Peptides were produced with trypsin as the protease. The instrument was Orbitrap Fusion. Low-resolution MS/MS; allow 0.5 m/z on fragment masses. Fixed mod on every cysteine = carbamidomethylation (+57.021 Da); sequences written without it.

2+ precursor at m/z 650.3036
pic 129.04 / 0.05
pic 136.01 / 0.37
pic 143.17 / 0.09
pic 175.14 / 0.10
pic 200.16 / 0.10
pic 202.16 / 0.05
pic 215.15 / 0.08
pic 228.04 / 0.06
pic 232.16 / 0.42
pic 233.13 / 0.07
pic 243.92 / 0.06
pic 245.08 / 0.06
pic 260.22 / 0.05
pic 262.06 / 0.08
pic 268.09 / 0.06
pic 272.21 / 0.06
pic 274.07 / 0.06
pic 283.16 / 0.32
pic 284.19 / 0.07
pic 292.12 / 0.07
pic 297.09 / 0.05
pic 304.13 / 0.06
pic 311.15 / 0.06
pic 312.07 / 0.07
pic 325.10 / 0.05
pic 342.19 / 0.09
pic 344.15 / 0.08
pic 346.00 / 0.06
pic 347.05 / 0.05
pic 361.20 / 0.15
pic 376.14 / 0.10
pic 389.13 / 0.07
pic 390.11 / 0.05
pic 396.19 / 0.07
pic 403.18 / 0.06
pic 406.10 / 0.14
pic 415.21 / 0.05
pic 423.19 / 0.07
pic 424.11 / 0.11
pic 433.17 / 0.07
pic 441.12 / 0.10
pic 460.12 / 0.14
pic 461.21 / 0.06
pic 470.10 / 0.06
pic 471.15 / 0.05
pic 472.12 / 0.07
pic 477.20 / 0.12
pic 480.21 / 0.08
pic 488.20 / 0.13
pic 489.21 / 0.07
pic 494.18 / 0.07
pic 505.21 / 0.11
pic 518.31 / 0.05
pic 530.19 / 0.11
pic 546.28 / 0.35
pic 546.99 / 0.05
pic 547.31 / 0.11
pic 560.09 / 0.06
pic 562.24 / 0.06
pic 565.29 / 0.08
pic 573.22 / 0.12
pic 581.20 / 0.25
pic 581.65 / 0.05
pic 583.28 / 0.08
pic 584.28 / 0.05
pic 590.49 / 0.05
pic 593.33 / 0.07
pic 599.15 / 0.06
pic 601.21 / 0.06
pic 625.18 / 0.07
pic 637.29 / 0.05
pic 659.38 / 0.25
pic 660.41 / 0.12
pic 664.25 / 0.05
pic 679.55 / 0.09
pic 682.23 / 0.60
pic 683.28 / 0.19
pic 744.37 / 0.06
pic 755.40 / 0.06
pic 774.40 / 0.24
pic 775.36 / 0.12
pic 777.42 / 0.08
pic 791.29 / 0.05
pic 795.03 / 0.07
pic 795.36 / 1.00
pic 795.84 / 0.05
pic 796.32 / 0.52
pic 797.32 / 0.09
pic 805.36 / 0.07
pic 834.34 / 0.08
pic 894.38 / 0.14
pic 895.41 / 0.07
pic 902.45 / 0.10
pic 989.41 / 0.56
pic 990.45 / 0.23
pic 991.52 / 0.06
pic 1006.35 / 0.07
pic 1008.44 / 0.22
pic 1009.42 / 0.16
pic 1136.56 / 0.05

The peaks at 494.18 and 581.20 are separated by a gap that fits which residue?
It works out to 87.02, which fits serine (S) (residue mass 87.03).

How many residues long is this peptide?
Residue count: 12.

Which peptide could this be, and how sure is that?
SGM(+15.99)NVITSFDGR - 99%

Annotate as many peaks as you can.
y_1: 175.14
y_2: 232.16
b_3-H2O: 274.07
b_3: 292.12
b_4: 406.10
a_5 or y_4-NH3: 477.20
b_5-NH3: 488.20
y_4: 494.18
b_5: 505.21
y_5: 581.20
b_6-NH3: 601.21
y_6-H2O: 664.25
y_6: 682.23
y_6 isotope: 683.28
y_7-H2O: 777.42
y_7: 795.36
y_8: 894.38
y_8 isotope: 895.41
y_9: 1008.44
y_9 isotope: 1009.42